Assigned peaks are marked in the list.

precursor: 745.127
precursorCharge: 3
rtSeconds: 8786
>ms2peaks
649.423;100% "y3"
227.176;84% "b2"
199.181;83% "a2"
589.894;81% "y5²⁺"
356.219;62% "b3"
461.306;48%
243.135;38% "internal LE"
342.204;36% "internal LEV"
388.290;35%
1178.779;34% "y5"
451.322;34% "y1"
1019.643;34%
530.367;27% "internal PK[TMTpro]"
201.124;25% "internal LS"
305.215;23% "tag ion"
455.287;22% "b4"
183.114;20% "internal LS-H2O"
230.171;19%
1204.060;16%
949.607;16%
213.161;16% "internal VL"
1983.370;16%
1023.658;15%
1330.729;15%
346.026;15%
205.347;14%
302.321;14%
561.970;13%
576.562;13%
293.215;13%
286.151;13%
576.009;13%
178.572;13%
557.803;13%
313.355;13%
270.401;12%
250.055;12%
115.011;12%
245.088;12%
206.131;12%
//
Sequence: LLEVLSGETLPK[TMTpro]PTK[TMTpro]
Confidence: fairly high, 90%
Competing matches: -
PTMs: a TMTpro tag on K12 and a TMTpro tag on K15
Chemical formula: C90[13C]14H179N19[15N]4O29
Bonds covered: 6 of 14
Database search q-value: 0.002
Source protein: Spectrin beta chain (Sptbn2, Q68FG2)
Protein's organism: Mus musculus
Precursor neutral mass: 2232.359 Da

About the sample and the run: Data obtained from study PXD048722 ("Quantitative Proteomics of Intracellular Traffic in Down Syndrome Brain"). Sample from Mus musculus. Recorded for this sample: strain: Ts65Dn x B6C3F1 offspring; material: cerebral cortex synaptic fraction; extract: Triton-insoluble synaptic fraction. The protease used was trypsin. Recorded on Orbitrap Fusion.